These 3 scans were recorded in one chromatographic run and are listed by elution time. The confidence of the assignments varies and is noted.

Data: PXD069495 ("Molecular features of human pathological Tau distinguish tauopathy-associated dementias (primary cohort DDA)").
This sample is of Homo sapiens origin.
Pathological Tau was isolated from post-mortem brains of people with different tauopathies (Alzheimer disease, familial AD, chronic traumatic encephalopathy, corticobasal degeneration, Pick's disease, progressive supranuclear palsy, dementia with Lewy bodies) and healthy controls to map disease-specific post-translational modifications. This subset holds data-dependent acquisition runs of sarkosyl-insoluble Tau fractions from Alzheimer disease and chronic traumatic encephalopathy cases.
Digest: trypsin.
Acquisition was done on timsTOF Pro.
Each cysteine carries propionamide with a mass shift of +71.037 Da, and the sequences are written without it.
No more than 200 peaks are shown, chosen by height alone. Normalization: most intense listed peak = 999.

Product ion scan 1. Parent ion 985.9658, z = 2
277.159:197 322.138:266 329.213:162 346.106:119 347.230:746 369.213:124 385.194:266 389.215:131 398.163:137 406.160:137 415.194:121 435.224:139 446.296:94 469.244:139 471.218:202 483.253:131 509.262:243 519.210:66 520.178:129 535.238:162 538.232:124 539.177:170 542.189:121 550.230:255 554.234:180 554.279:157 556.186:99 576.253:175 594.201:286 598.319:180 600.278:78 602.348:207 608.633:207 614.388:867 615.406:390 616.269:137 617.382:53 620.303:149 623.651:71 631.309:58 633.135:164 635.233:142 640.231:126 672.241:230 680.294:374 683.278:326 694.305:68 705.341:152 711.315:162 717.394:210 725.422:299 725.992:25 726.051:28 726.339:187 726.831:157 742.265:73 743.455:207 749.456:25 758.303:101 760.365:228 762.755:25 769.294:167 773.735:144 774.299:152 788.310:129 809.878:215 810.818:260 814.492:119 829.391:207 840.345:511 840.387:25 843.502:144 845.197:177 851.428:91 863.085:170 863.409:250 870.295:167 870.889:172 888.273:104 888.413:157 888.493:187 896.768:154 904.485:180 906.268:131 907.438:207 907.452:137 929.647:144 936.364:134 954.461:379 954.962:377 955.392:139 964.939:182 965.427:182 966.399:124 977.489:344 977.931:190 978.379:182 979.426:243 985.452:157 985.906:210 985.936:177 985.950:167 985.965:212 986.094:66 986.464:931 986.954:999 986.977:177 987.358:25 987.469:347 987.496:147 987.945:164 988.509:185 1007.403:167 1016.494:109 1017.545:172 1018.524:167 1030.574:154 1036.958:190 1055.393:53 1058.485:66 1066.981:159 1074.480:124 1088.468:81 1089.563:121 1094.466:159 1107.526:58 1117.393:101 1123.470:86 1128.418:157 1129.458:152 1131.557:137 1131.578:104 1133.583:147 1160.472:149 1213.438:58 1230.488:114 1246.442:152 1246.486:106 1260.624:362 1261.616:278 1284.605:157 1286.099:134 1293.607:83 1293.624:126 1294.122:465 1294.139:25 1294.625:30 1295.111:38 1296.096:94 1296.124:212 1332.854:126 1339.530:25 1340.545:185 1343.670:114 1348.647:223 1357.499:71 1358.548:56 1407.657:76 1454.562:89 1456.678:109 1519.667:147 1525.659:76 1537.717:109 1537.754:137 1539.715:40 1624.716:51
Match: SAYIEM[+15.9949]ENCTQPAVVTK - very strong
Marked peaks: 322.138 -> b3; 329.213 -> y3-H2O; 347.230 -> y3; 435.224 -> b4; 446.296 -> y4; 519.210 -> int. IEM[+15.9949]E; 614.388 -> y6; 711.315 -> b6; 725.422 -> y7-NH3; 840.345 -> b7; 843.502 -> y8; 936.364 -> b8-H2O; 985.965 -> p++; 1017.545 -> y9; 1128.418 -> b9; 1131.578 -> y10; 1260.624 -> y11; 1339.530 -> b11-H2O; 1343.670 -> y12-CH4SO; 1407.657 -> y12; 1519.667 -> y13-NH3; 1525.659 -> b13; 1624.716 -> b14

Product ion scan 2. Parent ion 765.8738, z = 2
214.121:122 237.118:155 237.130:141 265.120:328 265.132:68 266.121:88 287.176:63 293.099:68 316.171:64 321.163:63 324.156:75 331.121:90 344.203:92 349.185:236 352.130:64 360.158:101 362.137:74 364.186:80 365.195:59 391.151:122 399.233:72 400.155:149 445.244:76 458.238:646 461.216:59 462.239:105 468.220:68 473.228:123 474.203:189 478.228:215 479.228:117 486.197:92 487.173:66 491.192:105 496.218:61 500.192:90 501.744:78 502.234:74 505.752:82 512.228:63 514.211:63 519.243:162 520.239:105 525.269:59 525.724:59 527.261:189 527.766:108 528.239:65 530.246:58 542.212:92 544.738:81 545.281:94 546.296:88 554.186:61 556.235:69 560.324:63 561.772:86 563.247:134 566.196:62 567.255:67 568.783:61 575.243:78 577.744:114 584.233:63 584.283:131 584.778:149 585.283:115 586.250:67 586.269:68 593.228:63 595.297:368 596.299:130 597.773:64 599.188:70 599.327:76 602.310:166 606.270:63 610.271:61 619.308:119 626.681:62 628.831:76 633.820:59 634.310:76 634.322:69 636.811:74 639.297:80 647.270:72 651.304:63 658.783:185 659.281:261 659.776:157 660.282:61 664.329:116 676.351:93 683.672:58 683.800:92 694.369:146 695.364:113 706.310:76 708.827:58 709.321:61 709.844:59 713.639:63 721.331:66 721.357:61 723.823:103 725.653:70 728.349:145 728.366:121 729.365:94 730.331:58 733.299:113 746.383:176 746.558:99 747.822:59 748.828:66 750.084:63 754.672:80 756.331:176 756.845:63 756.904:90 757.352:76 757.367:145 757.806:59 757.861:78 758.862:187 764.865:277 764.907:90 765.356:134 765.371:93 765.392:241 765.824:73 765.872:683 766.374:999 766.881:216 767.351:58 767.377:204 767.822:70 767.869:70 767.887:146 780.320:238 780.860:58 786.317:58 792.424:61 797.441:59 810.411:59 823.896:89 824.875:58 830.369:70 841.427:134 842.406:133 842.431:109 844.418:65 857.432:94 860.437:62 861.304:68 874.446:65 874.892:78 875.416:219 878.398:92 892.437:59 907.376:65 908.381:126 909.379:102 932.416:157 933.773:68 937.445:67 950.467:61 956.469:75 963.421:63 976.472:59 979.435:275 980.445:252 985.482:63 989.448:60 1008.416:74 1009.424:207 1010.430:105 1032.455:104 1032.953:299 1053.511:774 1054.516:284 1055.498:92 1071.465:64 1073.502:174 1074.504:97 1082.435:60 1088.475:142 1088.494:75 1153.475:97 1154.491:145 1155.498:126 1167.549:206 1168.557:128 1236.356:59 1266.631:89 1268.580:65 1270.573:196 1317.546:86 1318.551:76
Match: TYVNPDFVHPDAR - very strong
Marked peaks: 265.120 -> b2; 266.121 -> b2 M+1; 360.158 -> int. PDF; 364.186 -> b3; 458.238 -> y4; 474.203 -> int. NPDF; 478.228 -> b4; 479.228 -> b4 M+1; 527.261 -> y9++; 527.766 -> y9++ M+1; 584.283 -> y10++; 595.297 -> y5; 596.299 -> y5 M+1; 633.820 -> y11++; 634.322 -> y11++ M+1; 676.351 -> y6-H2O; 694.369 -> y6; 757.352 -> p-NH3++; 765.872 -> p++; 766.374 -> p++ M+1; 766.881 -> p++ M+2; 767.377 -> p++ M+3; 841.427 -> y7; 842.431 -> y7 M+1; 956.469 -> y8; 1053.511 -> y9; 1054.516 -> y9 M+1; 1055.498 -> b9-H2O; 1073.502 -> b9; 1074.504 -> b9 M+1; 1167.549 -> y10; 1168.557 -> y10 M+1; 1266.631 -> y11; 1268.580 -> b11-NH3

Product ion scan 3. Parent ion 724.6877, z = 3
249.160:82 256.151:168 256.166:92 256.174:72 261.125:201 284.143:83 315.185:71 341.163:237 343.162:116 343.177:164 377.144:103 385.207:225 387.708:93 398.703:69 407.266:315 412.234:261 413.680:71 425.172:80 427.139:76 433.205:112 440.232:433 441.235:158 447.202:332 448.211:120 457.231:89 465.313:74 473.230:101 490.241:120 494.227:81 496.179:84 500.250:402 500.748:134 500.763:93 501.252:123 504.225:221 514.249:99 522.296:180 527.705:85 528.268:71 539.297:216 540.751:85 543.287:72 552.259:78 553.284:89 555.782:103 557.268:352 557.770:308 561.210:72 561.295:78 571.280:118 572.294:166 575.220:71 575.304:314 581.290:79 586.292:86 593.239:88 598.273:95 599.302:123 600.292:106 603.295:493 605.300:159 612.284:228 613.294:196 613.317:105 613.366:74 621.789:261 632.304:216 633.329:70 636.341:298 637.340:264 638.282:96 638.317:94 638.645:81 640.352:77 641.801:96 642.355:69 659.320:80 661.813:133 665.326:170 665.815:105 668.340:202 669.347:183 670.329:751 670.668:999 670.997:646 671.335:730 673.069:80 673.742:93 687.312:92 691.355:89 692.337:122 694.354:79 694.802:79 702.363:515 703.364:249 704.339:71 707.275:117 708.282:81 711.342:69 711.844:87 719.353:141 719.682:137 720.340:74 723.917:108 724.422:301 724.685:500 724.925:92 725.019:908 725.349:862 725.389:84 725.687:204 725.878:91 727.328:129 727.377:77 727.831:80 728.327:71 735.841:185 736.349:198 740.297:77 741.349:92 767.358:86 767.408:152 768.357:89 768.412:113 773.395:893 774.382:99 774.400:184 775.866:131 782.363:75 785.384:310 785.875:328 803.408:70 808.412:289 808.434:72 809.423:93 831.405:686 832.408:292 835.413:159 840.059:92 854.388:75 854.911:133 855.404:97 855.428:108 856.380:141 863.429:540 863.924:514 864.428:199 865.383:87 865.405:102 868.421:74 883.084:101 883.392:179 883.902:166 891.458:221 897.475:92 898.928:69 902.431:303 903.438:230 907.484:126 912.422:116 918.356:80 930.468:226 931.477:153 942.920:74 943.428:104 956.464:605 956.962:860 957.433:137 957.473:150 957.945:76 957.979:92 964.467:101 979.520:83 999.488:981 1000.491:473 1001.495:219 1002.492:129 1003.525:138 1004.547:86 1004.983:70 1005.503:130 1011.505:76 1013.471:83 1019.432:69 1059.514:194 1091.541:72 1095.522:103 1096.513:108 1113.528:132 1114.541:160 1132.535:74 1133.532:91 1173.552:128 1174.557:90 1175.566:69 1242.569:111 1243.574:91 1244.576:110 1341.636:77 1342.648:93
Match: YPWGVVEVENPEHNDFLK - moderate; else PYWGVVEVENPEHNDFLK - very weak
Marked peaks, assuming the first: 256.166 -> int. GVV; 261.125 -> b2; 341.163 -> int. PWG; 343.162 -> int. VEN; 343.177 -> int. WGV; 377.144 -> int. NDF; 385.207 -> int. GVVE; 407.266 -> y3; 440.232 -> int. PWGV; 441.235 -> int. PWGV M+1; 447.202 -> b3; 457.231 -> int. VEVE; 496.179 -> int. EHND; 500.250 -> y8++; 500.748 -> y8++ M+1; 501.252 -> y8++ M+2; 504.225 -> b4; 522.296 -> y4; 539.297 -> int. PWGVV; 557.268 -> y9++; 557.770 -> y9++ M+1; 603.295 -> b5; 621.789 -> y10++; 636.341 -> y5; 668.340 -> int. PWGVVE; 670.329 -> y17+++; 670.668 -> y17+++ M+1; 670.997 -> y17+++ M+2; 671.335 -> y17+++ M+3; 702.363 -> b6; 703.364 -> b6 M+1; 724.685 -> p+++; 725.019 -> p+++ M+1; 725.349 -> p+++ M+2; 725.687 -> p+++ M+3; 727.328 -> y12-NH3++; 727.831 -> y12-NH3++ M+1; 728.327 -> y12-NH3++ M+2; 735.841 -> y12++; 736.349 -> y12++ M+1; 740.297 -> int. PEHNDF; 773.395 -> y6; 774.400 -> y6 M+1; 785.384 -> y13++; 803.408 -> a7; 831.405 -> b7; 832.408 -> b7 M+1; 854.911 -> y15-NH3++; 863.429 -> y15++; 863.924 -> y15++ M+1; 864.428 -> y15++ M+2; 883.392 -> b15++; 902.431 -> y7; 903.438 -> y7 M+1; 930.468 -> b8; 931.477 -> b8 M+1; 956.464 -> y16++; 956.962 -> y16++ M+1; 999.488 -> y8; 1000.491 -> y8 M+1; 1001.495 -> y8 M+2; 1002.492 -> y8 M+3; 1004.983 -> y17++; 1013.471 -> b17++; 1059.514 -> b9; 1095.522 -> y9-H2O; 1096.513 -> y9-NH3; 1113.528 -> y9; 1114.541 -> y9 M+1; 1173.552 -> b10; 1174.557 -> b10 M+1; 1175.566 -> b10 M+2; 1242.569 -> y10; 1243.574 -> y10 M+1; 1244.576 -> y10 M+2; 1341.636 -> y11; 1342.648 -> y11 M+1